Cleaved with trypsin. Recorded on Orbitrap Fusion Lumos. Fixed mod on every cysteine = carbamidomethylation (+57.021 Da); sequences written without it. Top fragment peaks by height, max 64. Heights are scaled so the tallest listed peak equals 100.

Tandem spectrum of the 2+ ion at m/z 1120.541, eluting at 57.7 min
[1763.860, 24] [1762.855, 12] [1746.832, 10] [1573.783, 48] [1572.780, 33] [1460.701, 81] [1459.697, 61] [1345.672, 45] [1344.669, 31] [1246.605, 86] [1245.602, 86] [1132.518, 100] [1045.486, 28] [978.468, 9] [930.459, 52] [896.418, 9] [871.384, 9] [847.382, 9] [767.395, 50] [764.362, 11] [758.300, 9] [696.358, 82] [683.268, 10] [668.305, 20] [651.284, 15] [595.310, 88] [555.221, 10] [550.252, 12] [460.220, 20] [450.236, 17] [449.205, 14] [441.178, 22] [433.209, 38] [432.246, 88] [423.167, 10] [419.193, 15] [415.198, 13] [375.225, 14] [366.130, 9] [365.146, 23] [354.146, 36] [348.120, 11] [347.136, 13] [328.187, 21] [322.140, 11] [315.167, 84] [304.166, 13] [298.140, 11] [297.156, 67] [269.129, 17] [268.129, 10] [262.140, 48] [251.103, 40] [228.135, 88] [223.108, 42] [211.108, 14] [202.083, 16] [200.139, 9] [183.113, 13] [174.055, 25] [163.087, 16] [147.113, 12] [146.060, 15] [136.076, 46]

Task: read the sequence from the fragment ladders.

The neutral mass of the precursor (m/z 1120.541, 2+) is 2239.067 Da.

With water plus a proton (19.018) as the starting point, the y ladder from the C-terminus reads:
y1 147.113: +128.095 = K
y2 262.140: +115.027 = D
y3 375.225: +113.085 = L/I
y4 432.246: +57.021 = G
y5 595.310: +163.064 = Y
y6 696.358: +101.048 = T
y7 767.395: +71.037 = A
y8 930.459: +163.064 = Y
y9 1045.486: +115.027 = D
y10 1132.518: +87.032 = S
y11 1245.602: +113.084 = L/I
y12 1344.669: +99.067 = V
y13 1459.697: +115.028 = D
y14 1572.780: +113.083 = L/I
y15 1762.855: +190.075 = W(+3.99)
From the end of the y ladder to the whole peptide (MH+): 477.22 = a gap that this step does not resolve

Beginning at a proton (1.007), read the b ions from the N-terminus:
b2 228.135: +227.128 = perhaps A + R, or L/I + N, or Q + V (order unknown)
b3 315.167: +87.032 = S
b 668.305: +353.138 = a gap that this step does not resolve
b 896.418: +228.113 = perhaps D + L/I, or E + V, or M + P (order unknown)

The complement of y 1762.855 lies 163.06 from b 315.167: Y

Reading, N- to C-terminus: [227.128]SYW[Trp->Kynurenin]LDVLSDYATYGLDK (unresolved stretches are given as masses). Any L could be I.

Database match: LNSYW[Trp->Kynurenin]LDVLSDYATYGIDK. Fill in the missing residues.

227.128 = LN (calculated 227.127)
Whole peptide: calculated 2239.068 Da, measured 2239.067.

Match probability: 0.90
Peak labels: {"immonium Y": 136.08, "y1": 147.11, "a2": 200.14, "NS internal": 202.08, "b2-NH3": 211.11, "SY-CO internal": 223.11, "b2": 228.14, "SY internal": 251.10, "y2": 262.14, "b3-H2O": 297.16, "b3-NH3": 298.14, "W[Trp->Kynurenin]L internal": 304.17, "b3": 315.17, "TYG internal": 322.14, "LDV internal": 328.19, "NSY-H2O internal": 347.14, "SDY-H2O internal": 348.12, "YW[Trp->Kynurenin] internal": 354.15, "NSY internal": 365.15, "SDY internal": 366.13, "y3": 375.23, "W[Trp->Kynurenin]LD internal": 419.19, "SYW[Trp->Kynurenin]-H2O internal": 423.17, "y4": 432.25, "SYW[Trp->Kynurenin] internal": 441.18, "YGID internal": 449.21, "b4-H2O": 460.22, "NSYW[Trp->Kynurenin] internal": 555.22, "y5": 595.31, "b5-NH3": 651.28, "b5": 668.31, "y6": 696.36, "b6-NH3": 764.36, "y7": 767.40, "b7": 896.42, "y8": 930.46, "y9": 1045.49, "y10": 1132.52, "y11": 1245.60, "y11 M+1": 1246.61, "y12": 1344.67, "y12 M+1": 1345.67, "y13": 1459.70, "y13 M+1": 1460.70, "y14": 1572.78, "y14 M+1": 1573.78, "y15": 1762.86, "y15 M+1": 1763.86}